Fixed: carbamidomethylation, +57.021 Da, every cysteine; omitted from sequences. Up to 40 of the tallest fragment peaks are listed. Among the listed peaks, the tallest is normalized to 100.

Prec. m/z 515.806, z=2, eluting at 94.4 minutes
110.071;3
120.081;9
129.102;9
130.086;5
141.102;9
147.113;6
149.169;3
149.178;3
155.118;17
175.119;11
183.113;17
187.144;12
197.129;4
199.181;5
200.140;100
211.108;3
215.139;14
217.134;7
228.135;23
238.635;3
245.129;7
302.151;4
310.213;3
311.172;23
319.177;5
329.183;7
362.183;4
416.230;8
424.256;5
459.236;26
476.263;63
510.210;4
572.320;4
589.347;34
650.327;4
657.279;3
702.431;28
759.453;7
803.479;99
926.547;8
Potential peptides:
1) NITIIPFGR (confidence 99%)
PTMs: none; Formula: C48H79N13O12; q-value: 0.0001; Source protein: ATP synthase gamma chain (atpG, Q8RGE1); Position in protein: 111-119; Order not fixed by the main ion series: N1-I2, P6-G8
Ion assignments: 175.119 [y1], 476.263 [y4], 238.635 [y4++], 589.347 [y5], 702.431 [y6], 803.479 [y7], 228.135 [b2], 329.183 [b3], 362.183 [y3-NH3], 459.236 [y4-NH3], 572.320 [y5-NH3], 211.108 [b2-NH3], 311.172 [b3-H2O], 424.256 [b4-H2O], 200.140 [a2], 187.144 [int(IT-CO)], 197.129 [int(IT-H2O)], 215.139 [int(IT)], 217.134 [int(PF-CO)], 245.129 [int(PF)], 302.151 [int(PFG)], 120.081 [imm. F]

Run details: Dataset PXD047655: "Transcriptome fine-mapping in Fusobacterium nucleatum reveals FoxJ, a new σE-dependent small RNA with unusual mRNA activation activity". The sample was taken from Fusobacterium nucleatum subsp. nucleatum ATCC 23726. Recorded for this sample: strain: ATCC 23726; material: cells; genome: NZ_CP028109.1. Peptides were generated by digestion with trypsin. Precursors were fragmented using HCD; instrument: Orbitrap Fusion.